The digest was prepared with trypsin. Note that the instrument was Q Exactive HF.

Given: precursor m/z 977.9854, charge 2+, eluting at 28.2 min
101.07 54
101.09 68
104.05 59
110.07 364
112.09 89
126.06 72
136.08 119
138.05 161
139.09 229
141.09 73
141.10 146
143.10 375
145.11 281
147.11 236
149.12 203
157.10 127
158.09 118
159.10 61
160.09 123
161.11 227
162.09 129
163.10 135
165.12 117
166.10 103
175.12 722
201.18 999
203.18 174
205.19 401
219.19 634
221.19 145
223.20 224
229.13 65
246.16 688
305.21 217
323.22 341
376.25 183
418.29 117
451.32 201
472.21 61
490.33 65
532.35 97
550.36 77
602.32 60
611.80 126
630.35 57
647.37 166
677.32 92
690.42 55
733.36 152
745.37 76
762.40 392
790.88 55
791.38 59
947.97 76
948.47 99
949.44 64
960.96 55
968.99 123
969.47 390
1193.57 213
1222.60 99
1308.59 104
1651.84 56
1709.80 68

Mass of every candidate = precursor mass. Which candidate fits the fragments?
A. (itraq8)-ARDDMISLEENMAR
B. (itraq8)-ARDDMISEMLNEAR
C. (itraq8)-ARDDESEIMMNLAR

B ((itraq8)-ARDDMISEMLNEAR). b and y ions matched: 10 for A, 16 for B and 9 for C.

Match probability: 0.99
Matched peaks:
ion	m/z
y(1) +R	175.12
y(2) +A	246.16
y(5) +LNE	602.32
y(6) +M	733.36
y(8) +SE	949.44
y(10) +MI	1193.57
y(11) +D	1308.59
b(1) +(itraq8)-A	376.25
b(2) +R	532.35
b(3) +D	647.37
b(4) +D	762.40
b(8)	1222.60
b(8)++	611.80
b(9)++ +M	677.32
b(11)++ +LN	790.88
b(12) +E	1709.80
y(1)-NH3	158.09
y(2)-NH3	229.13
y(4)-NH3	472.21
b(3)-NH3	630.35
b(4)-NH3	745.37
precursor-H2O++	968.99
precursor-NH3++	969.47
imm M	104.05
imm R-NH3	112.09
cleaved tag	305.21
b(11)++ M+1	791.38